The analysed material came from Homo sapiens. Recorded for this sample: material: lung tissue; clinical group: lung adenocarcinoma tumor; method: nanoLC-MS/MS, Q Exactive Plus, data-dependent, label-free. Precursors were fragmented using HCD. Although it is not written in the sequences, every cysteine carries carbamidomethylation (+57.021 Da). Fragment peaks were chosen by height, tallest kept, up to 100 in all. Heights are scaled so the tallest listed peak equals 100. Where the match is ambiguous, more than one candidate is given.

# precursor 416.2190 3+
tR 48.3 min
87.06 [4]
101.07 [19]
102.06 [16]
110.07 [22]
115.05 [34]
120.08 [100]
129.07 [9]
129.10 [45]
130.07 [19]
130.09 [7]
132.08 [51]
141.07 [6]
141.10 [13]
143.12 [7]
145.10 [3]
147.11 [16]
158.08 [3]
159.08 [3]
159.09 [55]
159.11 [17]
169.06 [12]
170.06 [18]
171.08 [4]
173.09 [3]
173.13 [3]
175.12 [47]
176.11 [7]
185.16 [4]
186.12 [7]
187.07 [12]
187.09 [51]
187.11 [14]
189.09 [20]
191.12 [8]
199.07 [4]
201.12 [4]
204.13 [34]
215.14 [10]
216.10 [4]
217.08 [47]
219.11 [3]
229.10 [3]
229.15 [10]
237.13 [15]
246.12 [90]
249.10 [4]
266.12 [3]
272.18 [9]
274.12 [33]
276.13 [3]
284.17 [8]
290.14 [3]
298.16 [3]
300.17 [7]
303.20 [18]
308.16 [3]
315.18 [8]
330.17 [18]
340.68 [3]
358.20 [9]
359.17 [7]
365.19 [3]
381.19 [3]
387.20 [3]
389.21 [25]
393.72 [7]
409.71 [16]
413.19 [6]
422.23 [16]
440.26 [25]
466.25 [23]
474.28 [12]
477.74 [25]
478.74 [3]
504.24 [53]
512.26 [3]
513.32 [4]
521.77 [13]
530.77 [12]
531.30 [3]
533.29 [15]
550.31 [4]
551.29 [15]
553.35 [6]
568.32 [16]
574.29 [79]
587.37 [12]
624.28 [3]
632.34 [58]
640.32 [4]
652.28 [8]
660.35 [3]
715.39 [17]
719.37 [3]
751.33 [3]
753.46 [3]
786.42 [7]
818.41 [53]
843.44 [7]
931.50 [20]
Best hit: VSELWKDVDR
ID confidence: firm, 99%
Next best: none close
Formula: C55H87N15O18; Monoisotopic mass: 1245.6354 Da; Share of listed intensity explained: 33%; Protein: Myosin-9 (MYH9, P35579); Residues: 608-617
Matched peaks: 102.06 is Imm-E | 159.09 is Imm-W | 159.11 is a2 | 175.12 is y1 | 187.11 is b2 | 290.14 is y2 | 308.16 is y5-NH3++ | 330.17 is int. SEL | 389.21 is y3 | 409.71 is y6++ | 466.25 is y7++ | 504.24 is y4 | 521.77 is y8-H2O++ | 530.77 is y8++ | 574.29 is y9++ | 632.34 is y5 | 818.41 is y6 | 931.50 is y7